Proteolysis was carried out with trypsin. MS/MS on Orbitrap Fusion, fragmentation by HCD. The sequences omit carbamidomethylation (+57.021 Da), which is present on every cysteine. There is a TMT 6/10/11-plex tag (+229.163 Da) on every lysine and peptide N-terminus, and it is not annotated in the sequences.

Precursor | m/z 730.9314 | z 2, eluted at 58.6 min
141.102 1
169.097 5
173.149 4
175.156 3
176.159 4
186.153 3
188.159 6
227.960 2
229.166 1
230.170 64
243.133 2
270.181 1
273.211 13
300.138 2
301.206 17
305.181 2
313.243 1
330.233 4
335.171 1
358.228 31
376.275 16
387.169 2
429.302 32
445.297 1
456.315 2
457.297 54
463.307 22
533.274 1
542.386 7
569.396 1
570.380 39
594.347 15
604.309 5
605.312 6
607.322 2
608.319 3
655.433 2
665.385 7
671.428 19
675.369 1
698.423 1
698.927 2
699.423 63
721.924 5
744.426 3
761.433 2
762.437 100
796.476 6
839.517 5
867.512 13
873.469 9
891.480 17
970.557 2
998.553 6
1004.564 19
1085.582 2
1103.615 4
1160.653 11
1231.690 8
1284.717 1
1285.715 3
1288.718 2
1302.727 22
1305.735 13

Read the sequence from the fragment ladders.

The precursor's neutral mass is 1459.848 Da, given m/z 730.9314 and charge 2+.

y ladder, read from the C-terminal end, beginning with water plus a proton (19.018):
y1 376.275: +357.257 = K(+229.16)
y2 463.307: +87.032 = S
y3 594.347: +131.040 = M
y4 665.385: +71.038 = A
y5 762.437: +97.052 = P
y6 891.480: +129.043 = E
y7 1004.564: +113.084 = L/I
y ion 1160.653: +156.089 = a mass that would fit R, or G + V
What is left from the last y ion to MH+: 300.20 = A with the terminal +229.16

b ladder as read from the N-terminus, with a proton (1.007) as the base:
b1 301.206: +300.199 = A with the terminal +229.16
b2 358.228: +57.022 = G
b3 457.297: +99.069 = V
b4 570.380: +113.083 = L/I
b5 699.423: +129.043 = E
b6 796.476: +97.053 = P
b7 867.512: +71.036 = A
b8 998.553: +131.041 = M
b9 1085.582: +87.029 = S
MH+ minus water minus the last b ion: 357.26 = K(+229.16)

Matched to AGVLEPAMSK, 1459.847 Da calc. Caveat: nothing in these steps tells L from I.

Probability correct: 99%
Peak labels:
- 762.437: y5
- 230.170: intact tag
- 699.423: b5
- 457.297: b3
- 570.380: b4
- 429.302: a3
- 358.228: b2
- 463.307: y2
- 1004.564: y7
- 671.428: a5
- 301.206: b1
- 891.480: y6
- 376.275: y1
- 594.347: y3
- 273.211: a1
- 867.512: b7
- 1160.653: y9
- 873.469: y6-18
- 542.386: a4
- 665.385: y4
- 998.553: b8
- 796.476: b6
- 169.097: int PA
- 721.924: precursor-18^2+
- 839.517: a7
- 330.233: a2
- 744.426: y5-18
- 1085.582: b9
- 970.557: a8
- 243.133: int LE
- 300.138: int PAM
- 387.169: int PAMS
- 141.102: int PA-28
- 270.181: int GVL
- 445.297: y2-18